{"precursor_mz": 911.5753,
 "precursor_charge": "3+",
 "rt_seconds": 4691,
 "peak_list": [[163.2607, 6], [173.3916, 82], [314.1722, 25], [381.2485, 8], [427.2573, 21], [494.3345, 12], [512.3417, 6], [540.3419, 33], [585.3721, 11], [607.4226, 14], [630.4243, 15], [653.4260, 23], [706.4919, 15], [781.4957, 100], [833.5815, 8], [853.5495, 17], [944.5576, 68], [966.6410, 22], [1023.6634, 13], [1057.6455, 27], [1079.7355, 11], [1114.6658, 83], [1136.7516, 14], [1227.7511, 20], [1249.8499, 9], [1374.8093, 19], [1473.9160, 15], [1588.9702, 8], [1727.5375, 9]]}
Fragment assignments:
585.37  y5
781.50  y7
944.56  y8
1057.65  y9
1114.67  y10
1227.75  y11
1374.81  y12
314.17  b3
427.26  b4
540.34  b5
653.43  b6
381.25  internal PLVA
494.33  internal PLVAI
607.42  internal PLVAII
First choice: EALLLLPLVAIIVFLGIYPVPLLSR
Conf.: strong, 90%
Monoisotopic mass: 2731.7020 Da
Explained intensity: 65%
Bonds covered: 11 of 24
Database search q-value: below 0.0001
Organism: Ferrimicrobium acidiphilum
Stretches of unproven order: E1-L3, P7-V13, P19-V20, P21-R25

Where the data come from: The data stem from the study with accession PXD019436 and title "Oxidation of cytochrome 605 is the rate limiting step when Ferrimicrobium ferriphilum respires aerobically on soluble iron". The sample comes from Ferrimicrobium acidiphilum DSM 19497. Conditions of this sample: run type: fraction series; strain: DSM 19497; material: cells; fraction: basic reverse phase fraction 01. enzyme=trypsin. Mass spectrometer Orbitrap Fusion, fragmentation HCD.